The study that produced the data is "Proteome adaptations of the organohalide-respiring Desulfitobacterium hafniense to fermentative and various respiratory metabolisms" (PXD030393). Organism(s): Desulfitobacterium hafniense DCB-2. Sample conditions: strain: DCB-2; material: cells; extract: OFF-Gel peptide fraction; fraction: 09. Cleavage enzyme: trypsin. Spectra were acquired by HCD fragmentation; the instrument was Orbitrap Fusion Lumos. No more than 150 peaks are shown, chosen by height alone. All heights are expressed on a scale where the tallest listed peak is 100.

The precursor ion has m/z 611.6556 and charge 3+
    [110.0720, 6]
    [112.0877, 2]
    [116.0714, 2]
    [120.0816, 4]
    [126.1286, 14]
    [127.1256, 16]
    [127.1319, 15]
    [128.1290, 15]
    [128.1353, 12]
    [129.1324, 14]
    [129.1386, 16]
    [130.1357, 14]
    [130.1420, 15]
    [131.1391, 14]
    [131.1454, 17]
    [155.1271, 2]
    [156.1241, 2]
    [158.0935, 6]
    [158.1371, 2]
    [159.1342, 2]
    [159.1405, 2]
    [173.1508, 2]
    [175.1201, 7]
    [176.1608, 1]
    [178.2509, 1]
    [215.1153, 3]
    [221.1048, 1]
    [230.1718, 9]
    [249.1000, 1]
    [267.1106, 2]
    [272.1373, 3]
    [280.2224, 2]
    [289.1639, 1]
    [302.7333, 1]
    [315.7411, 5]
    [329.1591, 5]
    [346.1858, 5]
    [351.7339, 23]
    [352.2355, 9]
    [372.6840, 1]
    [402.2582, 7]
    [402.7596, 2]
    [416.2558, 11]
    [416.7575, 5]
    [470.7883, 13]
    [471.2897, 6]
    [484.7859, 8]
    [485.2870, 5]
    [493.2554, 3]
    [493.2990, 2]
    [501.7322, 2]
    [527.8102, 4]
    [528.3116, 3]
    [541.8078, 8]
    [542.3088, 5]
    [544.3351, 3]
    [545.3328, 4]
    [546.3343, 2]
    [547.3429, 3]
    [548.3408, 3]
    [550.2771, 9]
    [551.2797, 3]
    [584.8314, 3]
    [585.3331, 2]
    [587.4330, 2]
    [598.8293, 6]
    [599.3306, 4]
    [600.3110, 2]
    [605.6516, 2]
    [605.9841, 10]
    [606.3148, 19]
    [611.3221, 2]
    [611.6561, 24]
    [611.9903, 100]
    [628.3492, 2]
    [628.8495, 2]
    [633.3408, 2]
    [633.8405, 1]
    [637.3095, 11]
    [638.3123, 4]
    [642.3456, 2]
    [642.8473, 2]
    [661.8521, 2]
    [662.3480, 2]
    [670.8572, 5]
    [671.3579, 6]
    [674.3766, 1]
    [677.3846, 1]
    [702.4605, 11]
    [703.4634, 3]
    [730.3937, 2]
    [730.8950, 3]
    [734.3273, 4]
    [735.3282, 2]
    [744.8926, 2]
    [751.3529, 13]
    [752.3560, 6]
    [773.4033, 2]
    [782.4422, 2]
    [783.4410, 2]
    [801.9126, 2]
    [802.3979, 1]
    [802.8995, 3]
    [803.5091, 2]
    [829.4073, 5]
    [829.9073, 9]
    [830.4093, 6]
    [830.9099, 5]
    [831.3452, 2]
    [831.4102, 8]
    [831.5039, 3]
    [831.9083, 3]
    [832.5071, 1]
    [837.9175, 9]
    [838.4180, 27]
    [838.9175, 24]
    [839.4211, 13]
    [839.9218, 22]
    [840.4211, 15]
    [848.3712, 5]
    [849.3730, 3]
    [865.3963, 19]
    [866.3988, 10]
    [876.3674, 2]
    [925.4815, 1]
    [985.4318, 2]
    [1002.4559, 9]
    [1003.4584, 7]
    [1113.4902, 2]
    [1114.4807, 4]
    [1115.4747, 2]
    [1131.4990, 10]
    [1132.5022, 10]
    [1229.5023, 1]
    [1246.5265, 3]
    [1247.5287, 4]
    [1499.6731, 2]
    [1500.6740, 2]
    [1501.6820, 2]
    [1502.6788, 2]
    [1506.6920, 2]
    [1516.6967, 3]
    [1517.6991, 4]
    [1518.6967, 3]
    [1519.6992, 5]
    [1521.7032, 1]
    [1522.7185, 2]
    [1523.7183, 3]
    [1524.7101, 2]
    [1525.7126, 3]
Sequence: [TMT6plex]-K[TMT6plex]DEHNNSGFGGGR - 99%
Calculated monoisotopic mass: 1831.9331 Da
Precursor error: +6.5 ppm
Bond coverage: 11 of 12
Protein's organism: Desulfitobacterium hafniense
Precursor neutral mass: 1831.945 Da
Residues the ladder does not order: none
Annotation:
175.1201  y1
289.1639  y3
346.1858  y4
493.2554  y5
550.2771  y6
637.3095  y7
751.3529  y8
865.3963  y9
1002.4559  y10
501.7322  y10++
1131.4990  y11
1246.5265  y12
587.4330  b1
702.4605  b2
351.7339  b2++
831.5039  b3
416.2558  b3++
484.7859  b4++
541.8078  b5++
598.8293  b6++
642.3456  b7++
670.8572  b8++
158.0935  y1-NH3
215.1153  y2-NH3
272.1373  y3-NH3
329.1591  y4-NH3
734.3273  y8-NH3
848.3712  y9-NH3
985.4318  y10-NH3
1113.4902  y11-H2O
1114.4807  y11-NH3
1229.5023  y12-NH3
633.3408  b7-H2O++
661.8521  b8-H2O++
662.3480  b8-NH3++
803.5091  a3
605.6516  precursor-H2O+++
605.9841  precursor-NH3+++
611.6561  precursor+++
249.1000  internal EH-H2O
267.1106  internal EH
110.0720  imm(H)
112.0877  imm(R-NH3)
120.0816  imm(F)
230.1718  intact tag
126.1286  reporter
127.1256  reporter
127.1319  reporter
128.1290  reporter
128.1353  reporter
129.1324  reporter
129.1386  reporter
130.1357  reporter
130.1420  reporter
131.1391  reporter
131.1454  reporter
352.2355  b2++ M+1
416.7575  b3++ M+1
485.2870  b4++ M+1
542.3088  b5++ M+1
551.2797  y6 M+1
599.3306  b6++ M+1
606.3148  precursor-NH3+++ M+1
633.8405  b7-H2O++ M+1
638.3123  y7 M+1
642.8473  b7++ M+1
671.3579  b8++ M+1
703.4634  b2 M+1
735.3282  y8-NH3 M+1
752.3560  y8 M+1
832.5071  b3 M+1
849.3730  y9-NH3 M+1
866.3988  y9 M+1
1003.4584  y10 M+1
1115.4747  y11-NH3 M+1
1132.5022  y11 M+1
1247.5287  y12 M+1